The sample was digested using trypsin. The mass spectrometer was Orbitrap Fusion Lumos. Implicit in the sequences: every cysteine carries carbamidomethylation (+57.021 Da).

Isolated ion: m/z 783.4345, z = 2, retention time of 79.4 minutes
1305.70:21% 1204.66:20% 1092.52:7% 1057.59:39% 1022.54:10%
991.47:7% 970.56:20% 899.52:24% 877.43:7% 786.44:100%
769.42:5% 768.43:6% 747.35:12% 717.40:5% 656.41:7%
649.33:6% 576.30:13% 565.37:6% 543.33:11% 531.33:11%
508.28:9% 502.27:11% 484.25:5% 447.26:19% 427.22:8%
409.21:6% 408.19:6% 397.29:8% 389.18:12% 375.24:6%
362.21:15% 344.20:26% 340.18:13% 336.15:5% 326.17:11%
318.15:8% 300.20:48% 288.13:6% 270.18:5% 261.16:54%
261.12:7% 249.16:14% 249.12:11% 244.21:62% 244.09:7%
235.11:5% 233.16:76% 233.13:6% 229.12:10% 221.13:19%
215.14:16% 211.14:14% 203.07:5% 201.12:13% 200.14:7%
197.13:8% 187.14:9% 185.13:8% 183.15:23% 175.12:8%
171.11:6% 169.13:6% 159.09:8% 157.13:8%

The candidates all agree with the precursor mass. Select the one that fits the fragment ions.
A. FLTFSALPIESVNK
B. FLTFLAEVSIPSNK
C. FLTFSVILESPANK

Candidate A. The b and y ions that match come to 10 for A, 5 for B and 6 for C.

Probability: 99%
Identified fragments: y4 (447.26), y5 (576.30), y7 (786.44), y8 (899.52), y9 (970.56), y10 (1057.59), y11 (1204.66), b2 (261.16), b3 (362.21), b12 (1305.70), y7-H2O (768.43), b3-H2O (344.20), b6-H2O (649.33), a2 (233.16), internal AL-CO (157.13), internal LP-CO (183.15), internal AL (185.13), internal LT-CO (187.14), internal LT-H2O (197.13), internal LP (211.14), internal LT (215.14), internal TF-CO (221.13), internal FS (235.11), internal TF (249.12), internal TFS-H2O (318.15), internal TFS (336.15), internal PIE (340.18), internal PIES (427.22)